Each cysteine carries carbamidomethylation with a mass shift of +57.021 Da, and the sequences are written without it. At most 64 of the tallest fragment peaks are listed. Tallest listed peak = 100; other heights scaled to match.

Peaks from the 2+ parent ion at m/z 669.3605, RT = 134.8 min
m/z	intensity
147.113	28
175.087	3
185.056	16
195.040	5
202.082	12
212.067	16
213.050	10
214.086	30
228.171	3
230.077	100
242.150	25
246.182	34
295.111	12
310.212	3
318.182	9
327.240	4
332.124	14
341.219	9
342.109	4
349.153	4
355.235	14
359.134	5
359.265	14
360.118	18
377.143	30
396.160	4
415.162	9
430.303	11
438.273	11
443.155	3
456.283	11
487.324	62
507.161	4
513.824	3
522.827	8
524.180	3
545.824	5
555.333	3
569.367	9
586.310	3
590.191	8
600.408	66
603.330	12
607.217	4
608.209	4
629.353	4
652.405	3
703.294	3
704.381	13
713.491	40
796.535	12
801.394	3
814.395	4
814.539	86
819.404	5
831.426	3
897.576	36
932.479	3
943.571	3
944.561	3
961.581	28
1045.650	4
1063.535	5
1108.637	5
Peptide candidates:
  DNFM[Oxidation]TLLGAIVK 0.99
Mods: oxidation on M4; Formula: C60H100N14O18S; Precursor error: +0.3 ppm; Explained intensity: 76%; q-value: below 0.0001; Protein: Large ribosomal subunit protein uL1 (rplA, Q6MJ04); Residues: 185-196; Species: Bdellovibrio bacteriovorus; Measured neutral mass: 1336.706 Da; Residues whose order the peaks leave open: D1-N2
Matched peaks: 147.113 (y1) | 202.082 (a2) | 212.067 (b2-H2O) | 213.050 (b2-NH3) | 228.171 (y2-H2O) | 230.077 (b2) | 242.150 (internal-LGA) | 246.182 (y2) | 295.111 (internal-FM[Oxidation]) | 341.219 (internal-GAIV) | 349.153 (a3) | 355.235 (internal-LLGA) | 359.134 (b3-H2O) | 359.265 (y3) | 360.118 (b3-NH3) | 377.143 (b3) | 396.160 (internal-FM[Oxidation]T) | 430.303 (y4) | 487.324 (y5) | 524.180 (b4) | 545.824 (y10-H2O++) | 600.408 (y6) | 603.330 (y11-NH3++) | 607.217 (b5-H2O) | 713.491 (y7) | 796.535 (y8-H2O) | 814.539 (y8) | 897.576 (y9-CH4SO) | 943.571 (y9-H2O) | 961.581 (y9) | 1108.637 (y10)

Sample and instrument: Sample details: organism: Bdellovibrio bacteriovorus; material: cells; extract: whole cell extract; method: Q Exactive, HCD, 120 min gradient. Digestion was done with trypsin. Frag. method: HCD.